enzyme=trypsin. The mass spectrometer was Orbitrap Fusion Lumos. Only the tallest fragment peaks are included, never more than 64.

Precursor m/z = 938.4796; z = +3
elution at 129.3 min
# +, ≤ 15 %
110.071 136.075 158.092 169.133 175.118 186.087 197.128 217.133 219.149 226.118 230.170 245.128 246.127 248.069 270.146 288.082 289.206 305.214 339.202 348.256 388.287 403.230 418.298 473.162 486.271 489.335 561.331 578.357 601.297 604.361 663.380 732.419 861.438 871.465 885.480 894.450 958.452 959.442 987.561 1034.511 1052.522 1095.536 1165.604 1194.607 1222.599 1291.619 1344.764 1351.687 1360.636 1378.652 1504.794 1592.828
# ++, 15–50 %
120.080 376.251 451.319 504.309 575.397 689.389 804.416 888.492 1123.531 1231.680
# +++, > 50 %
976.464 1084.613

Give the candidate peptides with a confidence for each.
(tmtpro)-AQGQDGDFVSC(cam)IFPVPQLFDLR (confidence 0.99)

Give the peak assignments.
175.118 is y1, 403.230 is y3, 663.380 is y5, 888.492 is y7, 987.561 is y8, 1084.613 is y9, 1231.680 is y10, 1344.764 is y11, 1504.794 is y12, 376.251 is b1, 504.309 is b2, 561.331 is b3, 689.389 is b4, 804.416 is b5, 861.438 is b6, 976.464 is b7, 1123.531 is b8, 1222.599 is b9, 158.092 is y1-NH3, 871.465 is y7-NH3, 958.452 is b7-H2O, 959.442 is b7-NH3, 1291.619 is b10-H2O, 348.256 is a1, 1095.536 is a8, 1194.607 is a9, 169.133 is int(PV-CO), 186.087 is int(QG), 197.128 is int(PV), 217.133 is int(FP-CO), 226.118 is int(PQ), 245.128 is int(FP), 248.069 is int(SC(cam)), 288.082 is int(DGD), 339.202 is int(PQL), 486.271 is int(PQLF), 601.297 is int(PQLFD), 120.080 is Imm-F, 305.214 is whole tag

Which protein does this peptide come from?
Collagen alpha-1(XVI) chain (Col16a1, Q8BLX7), residues 146 to 167.

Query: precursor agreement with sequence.
Calculated m/z: 938.4799; error: -0.3 ppm.

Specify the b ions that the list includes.
b1, b2, b3, b4, b5, b6, b7, b8 and b9.

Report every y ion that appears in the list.
y1, y3, y5, y7, y8, y9, y10, y11 and y12.